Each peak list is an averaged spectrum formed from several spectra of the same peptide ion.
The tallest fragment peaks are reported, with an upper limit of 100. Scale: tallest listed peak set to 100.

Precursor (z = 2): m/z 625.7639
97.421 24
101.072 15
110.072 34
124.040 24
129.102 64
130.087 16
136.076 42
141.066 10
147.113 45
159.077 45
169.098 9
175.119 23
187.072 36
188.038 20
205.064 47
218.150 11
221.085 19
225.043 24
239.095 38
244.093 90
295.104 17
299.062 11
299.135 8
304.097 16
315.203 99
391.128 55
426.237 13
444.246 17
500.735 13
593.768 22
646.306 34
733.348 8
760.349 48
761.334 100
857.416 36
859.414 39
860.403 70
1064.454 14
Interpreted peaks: 147.113 = y1+, 218.150 = y2+, 315.203 = y3+, 444.246 = y4+, 646.306 = y6+, 761.334 = y7+, 860.403 = y8+, 1064.454 = y10+, 187.072 = b2+, 244.093 = b3+, 391.128 = b4+, 129.102 = y1-H2O+, 130.087 = y1-NH3+, 426.237 = y4-H2O+, 159.077 = a2+, 593.768 = precursor-CH4SO++, 169.098 = int. PA, 205.064 = int. GM[Oxidation]
ID: DAGM[Oxidation]VN[Deamidated]SDEPAK (confident)
Modifications: oxidation on M4 and deamidation on N6; Formula: C49H79N13O23S; Monoisotopic mass: 1249.5132 Da; Share of listed intensity explained: 63%; Bond coverage: 9 of 11

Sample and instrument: Taxonomy: Escherichia coli. Fragmented using HCD.